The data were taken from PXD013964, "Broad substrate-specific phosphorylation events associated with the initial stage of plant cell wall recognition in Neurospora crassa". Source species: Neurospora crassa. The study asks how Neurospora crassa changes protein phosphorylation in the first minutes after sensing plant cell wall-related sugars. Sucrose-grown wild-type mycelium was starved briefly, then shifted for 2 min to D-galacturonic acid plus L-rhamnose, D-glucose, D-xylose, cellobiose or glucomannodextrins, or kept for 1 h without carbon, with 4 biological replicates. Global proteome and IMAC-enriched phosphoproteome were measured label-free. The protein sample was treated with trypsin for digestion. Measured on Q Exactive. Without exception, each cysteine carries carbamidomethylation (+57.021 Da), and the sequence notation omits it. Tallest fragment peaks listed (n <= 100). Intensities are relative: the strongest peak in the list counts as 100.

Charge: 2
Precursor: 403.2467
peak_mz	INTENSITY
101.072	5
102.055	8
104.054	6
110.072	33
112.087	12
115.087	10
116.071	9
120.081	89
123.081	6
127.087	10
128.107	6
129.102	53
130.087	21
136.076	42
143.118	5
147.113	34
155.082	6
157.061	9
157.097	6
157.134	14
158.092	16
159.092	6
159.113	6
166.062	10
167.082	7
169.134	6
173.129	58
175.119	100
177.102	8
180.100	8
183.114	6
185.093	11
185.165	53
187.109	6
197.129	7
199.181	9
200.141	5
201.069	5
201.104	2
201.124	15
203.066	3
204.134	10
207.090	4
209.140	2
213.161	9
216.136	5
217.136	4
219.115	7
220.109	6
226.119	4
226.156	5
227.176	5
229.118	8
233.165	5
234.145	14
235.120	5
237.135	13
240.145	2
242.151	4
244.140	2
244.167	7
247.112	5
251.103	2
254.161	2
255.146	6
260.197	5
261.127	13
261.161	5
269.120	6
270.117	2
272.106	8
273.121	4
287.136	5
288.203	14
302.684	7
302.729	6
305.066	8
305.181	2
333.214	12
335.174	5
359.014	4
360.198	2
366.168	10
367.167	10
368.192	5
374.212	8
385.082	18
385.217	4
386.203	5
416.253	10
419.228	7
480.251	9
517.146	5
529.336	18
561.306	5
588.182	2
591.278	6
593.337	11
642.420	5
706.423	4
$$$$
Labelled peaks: 129.102 [y1-18], 185.165 [a2], 147.113 [y1], 130.087 [y1-17], 529.336 [y5-64], 234.145 [y2], 333.214 [y3], 593.337 [y5], 416.253 [y4-64], 480.251 [y4], 213.161 [b2], 104.054 [immonium M], 642.420 [y6-64], 216.136 [y2-18], 706.423 [y6]
Putative peptide: VLIM[Oxidation]VSK
Chance of being right: 0.99
Modified residues: oxidation on M4
Chemical formula: C36H68N8O10S
Calculated mass: 804.4779 Da
Error: +1.2 ppm
Explained intensity: 24%
Bonds covered: 6 of 6
Precursor neutral mass: 804.479 Da